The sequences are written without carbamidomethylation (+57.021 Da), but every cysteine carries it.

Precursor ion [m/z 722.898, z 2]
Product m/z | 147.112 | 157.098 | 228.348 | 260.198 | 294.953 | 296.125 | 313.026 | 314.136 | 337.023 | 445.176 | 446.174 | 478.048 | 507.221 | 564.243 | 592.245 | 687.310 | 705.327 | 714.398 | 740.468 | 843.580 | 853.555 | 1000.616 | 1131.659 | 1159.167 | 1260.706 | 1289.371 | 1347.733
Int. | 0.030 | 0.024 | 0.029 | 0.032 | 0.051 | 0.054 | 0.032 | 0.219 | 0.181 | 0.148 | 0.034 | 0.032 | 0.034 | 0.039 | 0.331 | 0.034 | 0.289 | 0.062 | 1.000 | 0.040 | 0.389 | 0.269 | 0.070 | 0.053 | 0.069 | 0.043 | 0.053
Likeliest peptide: PSEMFIPANVVLK (confidence 0.99)
Mods: none; Monoisotopic mass: 1443.7796 Da; Matched intensity: 83%; Bond coverage: 8 of 12; Protein match: Protein Hikeshi (HIKESHI, Q53FT3); Protein's organism: Homo sapiens
Peak labels: 147.112 = y1, 157.098 = a2, 260.198 = y2, 296.125 = b3-H2O, 314.136 = b3, 445.176 = b4, 592.245 = b5, 687.310 = b6-H2O, 705.327 = b6, 740.468 = y7, 853.555 = y8, 1000.616 = y9, 1131.659 = y10, 1260.706 = y11, 1347.733 = y12

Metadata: Sample species: Homo sapiens. The fragments were produced by HCD.